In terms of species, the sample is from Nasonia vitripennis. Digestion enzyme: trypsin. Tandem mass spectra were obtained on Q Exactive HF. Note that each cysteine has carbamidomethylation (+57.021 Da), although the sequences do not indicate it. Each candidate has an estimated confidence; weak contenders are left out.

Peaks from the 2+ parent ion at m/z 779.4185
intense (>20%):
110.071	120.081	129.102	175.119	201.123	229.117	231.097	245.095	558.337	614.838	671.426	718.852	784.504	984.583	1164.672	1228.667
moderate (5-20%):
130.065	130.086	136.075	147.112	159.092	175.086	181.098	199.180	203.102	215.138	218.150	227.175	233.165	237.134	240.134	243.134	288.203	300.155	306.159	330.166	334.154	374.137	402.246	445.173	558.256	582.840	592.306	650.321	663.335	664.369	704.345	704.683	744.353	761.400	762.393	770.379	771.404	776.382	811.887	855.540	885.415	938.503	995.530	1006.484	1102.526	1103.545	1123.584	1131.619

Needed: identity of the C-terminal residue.
R, arginine.

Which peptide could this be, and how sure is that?
TEVPM[+15.9949]EAIIGVQVR (very high, 99%)

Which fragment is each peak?
175.12 [y1], 402.25 [y3], 558.34 [y5], 671.43 [y6], 784.50 [y7], 855.54 [y8], 984.58 [y9], 1131.62 [y10], 1228.67 [y11], 614.84 [y11++], 664.37 [y12++], 231.10 [b2], 330.17 [b3], 1164.67 [y11-CH4SO], 582.84 [y11-CH4SO++], 203.10 [a2], 374.14 [int. PM[+15.9949]E], 445.17 [int. PM[+15.9949]EA], 558.26 [int. PM[+15.9949]EAI]

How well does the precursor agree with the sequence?
Error -0.5 ppm vs. calculated m/z 779.4189.

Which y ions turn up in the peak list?
y1, y3, y5, y6, y7, y8, y9, y10, y11 and y12.

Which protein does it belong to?
Diacylglycerol kinase (A0A7M7Q4H7), residues 244 to 257; the same sequence is also encoded elsewhere (other genes: 4).

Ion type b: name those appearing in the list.
b2 and b3.